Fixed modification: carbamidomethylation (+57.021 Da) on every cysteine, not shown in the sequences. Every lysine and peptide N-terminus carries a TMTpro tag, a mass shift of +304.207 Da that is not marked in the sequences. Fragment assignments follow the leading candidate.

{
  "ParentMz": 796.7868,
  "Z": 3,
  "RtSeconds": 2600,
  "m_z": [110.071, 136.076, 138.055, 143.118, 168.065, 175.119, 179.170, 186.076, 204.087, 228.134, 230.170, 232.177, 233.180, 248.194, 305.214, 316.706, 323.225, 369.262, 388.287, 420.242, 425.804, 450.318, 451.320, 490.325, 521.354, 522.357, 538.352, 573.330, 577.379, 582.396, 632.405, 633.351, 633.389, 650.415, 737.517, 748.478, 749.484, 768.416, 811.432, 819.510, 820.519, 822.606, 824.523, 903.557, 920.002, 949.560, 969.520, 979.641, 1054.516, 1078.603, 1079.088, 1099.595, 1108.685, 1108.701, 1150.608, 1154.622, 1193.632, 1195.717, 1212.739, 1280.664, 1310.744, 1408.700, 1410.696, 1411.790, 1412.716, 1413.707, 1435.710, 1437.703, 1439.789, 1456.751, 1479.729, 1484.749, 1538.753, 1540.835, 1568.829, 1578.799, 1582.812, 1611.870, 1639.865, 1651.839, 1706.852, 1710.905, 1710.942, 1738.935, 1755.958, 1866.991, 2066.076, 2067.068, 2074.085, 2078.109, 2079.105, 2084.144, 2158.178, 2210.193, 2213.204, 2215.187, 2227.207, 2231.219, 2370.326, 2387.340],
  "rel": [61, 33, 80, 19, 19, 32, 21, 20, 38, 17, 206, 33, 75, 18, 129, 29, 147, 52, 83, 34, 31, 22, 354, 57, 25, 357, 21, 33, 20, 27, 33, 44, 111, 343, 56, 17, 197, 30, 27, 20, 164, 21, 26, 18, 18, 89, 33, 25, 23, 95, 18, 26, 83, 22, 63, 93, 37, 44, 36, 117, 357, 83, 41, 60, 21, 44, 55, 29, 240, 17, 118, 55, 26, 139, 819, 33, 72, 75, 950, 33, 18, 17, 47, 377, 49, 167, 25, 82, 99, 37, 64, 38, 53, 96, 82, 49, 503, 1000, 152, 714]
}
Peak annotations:
228.134: internal-VQ
305.214: tag ion
369.262: b(1)++
425.804: b(2)++
451.320: y(1)
490.325: b(3)++
522.357: y(2)
632.405: y(3)-H2O
633.389: y(3)-NH3
650.415: y(3)
737.517: b(1)
749.484: y(4)
811.432: b(9)-H2O++
820.519: y(5)
822.606: a(2)
949.560: y(6)
969.520: b(12)++
979.641: b(3)
1078.603: y(7)
1108.685: b(4)
1193.632: y(8)
1195.717: b(5)
1280.664: y(9)
1310.744: b(6)
1411.790: a(7)
1439.789: b(7)
1538.753: y(11)
1540.835: a(8)
1568.829: b(8)
1611.870: a(9)
1639.865: b(9)
1651.839: y(12)
1710.942: a(10)
1738.935: b(10)
1866.991: b(11)
Proposed peptide: KIEESDEEAVQAK (confidence 99%)
Elemental formula: C85[13C]21H177N19[15N]6O35
Calculated monoisotopic mass: 2387.3366 Da
Precursor mass error: +0.8 ppm
Intensity explained: 53%
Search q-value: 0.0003
Source protein: [histone H3]-dimethyl-L-lysine(36) demethylase (Kdm2a, A6HYX1)
Organism: Rattus norvegicus
Precursor neutral mass: 2387.339 Da
Order not fixed by the main ion series: none

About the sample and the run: The sample was sourced from Rattus norvegicus. Recorded for this sample: material: hippocampus; time: young adult (8 weeks old at start); tmt mix: ethanol gavage and water gavage rats; fraction: 20. The peptides result from digestion with trypsin. Mass spectrometer: Q Exactive HF.